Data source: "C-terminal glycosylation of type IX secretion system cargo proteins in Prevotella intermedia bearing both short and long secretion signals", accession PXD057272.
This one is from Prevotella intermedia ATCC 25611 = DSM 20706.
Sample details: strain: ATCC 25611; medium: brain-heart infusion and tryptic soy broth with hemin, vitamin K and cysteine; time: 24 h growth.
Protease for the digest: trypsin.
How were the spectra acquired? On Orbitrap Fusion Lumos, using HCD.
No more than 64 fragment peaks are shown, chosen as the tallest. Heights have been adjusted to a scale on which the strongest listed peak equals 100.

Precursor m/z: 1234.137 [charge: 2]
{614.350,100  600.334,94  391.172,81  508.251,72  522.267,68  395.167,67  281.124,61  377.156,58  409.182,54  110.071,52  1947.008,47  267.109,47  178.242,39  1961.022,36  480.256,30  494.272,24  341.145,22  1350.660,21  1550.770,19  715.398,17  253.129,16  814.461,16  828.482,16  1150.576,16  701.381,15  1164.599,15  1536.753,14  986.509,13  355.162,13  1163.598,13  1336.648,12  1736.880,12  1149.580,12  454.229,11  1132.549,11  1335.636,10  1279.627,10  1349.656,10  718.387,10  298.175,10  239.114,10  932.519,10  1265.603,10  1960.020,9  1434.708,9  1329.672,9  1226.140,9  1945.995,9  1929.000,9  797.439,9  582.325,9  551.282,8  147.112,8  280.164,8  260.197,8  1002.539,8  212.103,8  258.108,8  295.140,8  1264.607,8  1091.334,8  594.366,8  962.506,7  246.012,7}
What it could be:
#1 HE(me)QIPLSLTVADYGDLTPGGELK	0.45
#2 anything else	0.55
Annotated peaks:
110.071 imm(H)
147.112 y1+
212.103 internal PGG
253.129 a2+
260.197 y2+
280.164 internal PLS-H2O
281.124 b2+
298.175 internal PLS
341.145 internal PGGE
391.172 b3-H2O+
409.182 b3+
454.229 internal PGGEL
494.272 a4+
522.267 b4+
582.325 y6-H2O+
600.334 y6+
701.381 y7+
797.439 y8-NH3+
814.461 y8+
932.519 b8+
986.509 y10+
1132.549 y11-NH3+
1149.580 y11+
1150.576 y11+ 13C
1264.607 y12+
1265.603 y12+ 13C
1335.636 y13+
1336.648 y13+ 13C
1434.708 y14+
1929.000 y19-NH3+
1945.995 y19+